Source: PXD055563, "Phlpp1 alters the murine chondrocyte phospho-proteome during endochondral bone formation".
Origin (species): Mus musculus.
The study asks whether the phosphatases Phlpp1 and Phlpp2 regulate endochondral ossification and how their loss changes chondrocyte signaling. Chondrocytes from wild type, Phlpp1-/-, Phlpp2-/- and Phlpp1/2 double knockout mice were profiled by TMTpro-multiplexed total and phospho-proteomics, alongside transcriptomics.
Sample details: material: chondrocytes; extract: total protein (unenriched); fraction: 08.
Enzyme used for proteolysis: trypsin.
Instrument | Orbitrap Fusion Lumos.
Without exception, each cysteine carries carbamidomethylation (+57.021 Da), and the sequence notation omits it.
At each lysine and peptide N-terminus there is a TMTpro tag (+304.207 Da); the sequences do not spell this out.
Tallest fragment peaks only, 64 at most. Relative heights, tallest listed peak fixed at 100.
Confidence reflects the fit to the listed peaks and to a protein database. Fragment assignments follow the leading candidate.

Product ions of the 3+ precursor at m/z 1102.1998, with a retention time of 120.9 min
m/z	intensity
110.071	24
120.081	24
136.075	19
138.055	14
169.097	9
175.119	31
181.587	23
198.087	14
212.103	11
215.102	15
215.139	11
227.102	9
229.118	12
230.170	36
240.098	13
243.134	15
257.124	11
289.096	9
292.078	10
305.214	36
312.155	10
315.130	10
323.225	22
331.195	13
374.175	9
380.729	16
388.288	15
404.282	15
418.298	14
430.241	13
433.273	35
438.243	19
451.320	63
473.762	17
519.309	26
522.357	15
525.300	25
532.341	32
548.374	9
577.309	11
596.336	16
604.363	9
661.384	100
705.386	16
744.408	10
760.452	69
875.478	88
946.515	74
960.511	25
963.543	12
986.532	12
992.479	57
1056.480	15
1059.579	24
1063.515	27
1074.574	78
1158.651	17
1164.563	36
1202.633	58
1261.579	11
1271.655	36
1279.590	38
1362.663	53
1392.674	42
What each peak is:
175.119 y1
1056.480 y9
433.273 b1
532.341 b2
661.384 b3
760.452 b4
875.478 b5
946.515 b6
1074.574 b7
1202.633 b8
1362.663 b9
430.241 y4-CH4SO
577.309 y5-CH4SO
312.155 y5-H2O++
992.479 y9-CH4SO
1063.515 y10-CH4SO
1164.563 y11-CH4SO
1279.590 y12-CH4SO
1392.674 y13-CH4SO
215.102 int. VD
215.139 int. LE-CO
229.118 int. VE
243.134 int. LE
257.124 int. QQ
289.096 int. QC
292.078 int. CM
315.130 int. DAQ
374.175 int. MLE
120.081 immonium F
305.214 tag ion
Proposed peptide: QVEVDAQQCMLEILDTAGTEQFTAM[+15.9949]R
Match probability: 90%
Modifications: oxidation on M25
Molecular formula: C132[13C]7H227N35[15N]2O49S3
Theoretical neutral mass: 3303.5746 Da
Intensity explained: 62%
Protein: Ras-related protein Rap-1b (Rap1b, Q99JI6)
Protein positions: 43-68
Protein's organism: Mus musculus